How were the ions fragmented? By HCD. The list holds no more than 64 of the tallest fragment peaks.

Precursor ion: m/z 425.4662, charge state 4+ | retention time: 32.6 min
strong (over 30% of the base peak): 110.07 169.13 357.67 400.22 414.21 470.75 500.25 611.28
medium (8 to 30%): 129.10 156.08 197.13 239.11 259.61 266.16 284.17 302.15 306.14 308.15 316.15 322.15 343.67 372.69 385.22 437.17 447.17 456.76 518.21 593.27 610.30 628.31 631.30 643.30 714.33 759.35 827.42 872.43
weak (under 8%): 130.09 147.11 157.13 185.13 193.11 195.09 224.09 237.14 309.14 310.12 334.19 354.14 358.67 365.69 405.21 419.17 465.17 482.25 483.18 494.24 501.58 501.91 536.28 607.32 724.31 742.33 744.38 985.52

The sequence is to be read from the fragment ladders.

With a charge of 4+, the precursor at m/z 425.4662 amounts to 1697.836 Da as a neutral molecule.

y ladder, starting at 19.018 for water plus a proton, read from the C-terminus:
y1 147.11: +128.09 = K
y2 284.17: +137.06 = H
y3 385.22: +101.05 = T
y4 500.25: +115.03 = D
y5 628.31: +128.06 = Q
y6 759.35: +131.04 = M
y7 872.43: +113.08 = L/I
y8 985.52: +113.09 = L/I
Gap between the last y ion and the whole peptide (MH+): 713.32 = unidentified residues

b ladder (N-terminus first), start = proton (1.007):
b2 197.13: +196.12 = possibly P + V (order not shown)
b3 334.19: +137.06 = H
b ion 643.30: +309.11 = unidentified residues
b ion 714.33: +71.03 = A
b ion 827.42: +113.09 = L/I

From these steps alone: <196.12>H<309.11>ALLMQDTHK. Mass does not tell L from I, so L stands for either.

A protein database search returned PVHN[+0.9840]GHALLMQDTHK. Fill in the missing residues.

PV accounts for the 196.12 gap (calc. 196.121).
N[+0.9840]GH accounts for the 309.11 gap (calc. 309.107).
Peptide mass: 1697.831 Da (calculated).

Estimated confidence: very strong
Peak identities: y1 (147.11), y2 (284.17), y3 (385.22), y3^2 (193.11), y4 (500.25), y5 (628.31), y6 (759.35), y7 (872.43), y8 (985.52), y13^3 (501.58), b2 (197.13), b3 (334.19), b6 (643.30), b6^2 (322.15), b7 (714.33), b7^2 (357.67), b8 (827.42), b8^2 (414.21), b9^2 (470.75), b10^2 (536.28), y1-18 (129.10), y1-17 (130.09), y2-18 (266.16), y5-18 (610.30), y5-17 (611.28), y5-17^2 (306.14), y6-17 (742.33), b8-18^2 (405.21), a2 (169.13), int. AL-28 (157.13), int. AL (185.13), int. GH (195.09), int. VH (237.14), int. TH (239.11), int. HN[+0.9840]G (310.12), int. DTH (354.14), int. HN[+0.9840]GH (447.17), Imm-H (110.07), y13^3 isotope (501.91)